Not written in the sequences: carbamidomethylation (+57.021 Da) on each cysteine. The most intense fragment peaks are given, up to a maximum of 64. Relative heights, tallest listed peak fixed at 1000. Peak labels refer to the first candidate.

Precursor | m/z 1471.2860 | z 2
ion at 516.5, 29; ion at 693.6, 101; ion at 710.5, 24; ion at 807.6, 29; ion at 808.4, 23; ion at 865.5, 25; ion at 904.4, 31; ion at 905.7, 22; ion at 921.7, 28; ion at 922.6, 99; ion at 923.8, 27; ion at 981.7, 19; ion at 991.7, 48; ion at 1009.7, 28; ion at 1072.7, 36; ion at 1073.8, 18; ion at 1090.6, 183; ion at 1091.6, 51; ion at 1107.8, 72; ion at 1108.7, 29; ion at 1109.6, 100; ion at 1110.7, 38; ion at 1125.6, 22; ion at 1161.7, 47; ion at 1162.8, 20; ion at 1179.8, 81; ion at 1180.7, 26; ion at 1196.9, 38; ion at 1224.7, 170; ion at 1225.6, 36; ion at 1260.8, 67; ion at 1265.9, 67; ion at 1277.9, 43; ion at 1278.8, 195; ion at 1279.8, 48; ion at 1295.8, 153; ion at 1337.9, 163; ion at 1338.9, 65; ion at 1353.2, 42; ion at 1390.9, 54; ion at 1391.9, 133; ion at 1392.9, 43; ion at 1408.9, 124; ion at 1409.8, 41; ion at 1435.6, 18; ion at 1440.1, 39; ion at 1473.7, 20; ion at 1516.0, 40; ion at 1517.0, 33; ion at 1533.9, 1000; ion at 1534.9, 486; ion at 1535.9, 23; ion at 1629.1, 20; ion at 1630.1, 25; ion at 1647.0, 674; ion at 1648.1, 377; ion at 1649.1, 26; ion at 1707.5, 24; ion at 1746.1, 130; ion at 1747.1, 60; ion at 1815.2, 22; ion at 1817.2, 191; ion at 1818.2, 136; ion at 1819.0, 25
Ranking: not identified

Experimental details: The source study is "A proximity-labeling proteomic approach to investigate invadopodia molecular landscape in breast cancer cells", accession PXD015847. Origin (species): Homo sapiens. Experimental condition: strain: MDA-MB-231; material: cells; extract: avidin pulldown of biotinylated proteins. The proteins had been digested by trypsin. Run on LTQ Orbitrap Velos. Fragment m/z values are accurate only to about 0.5.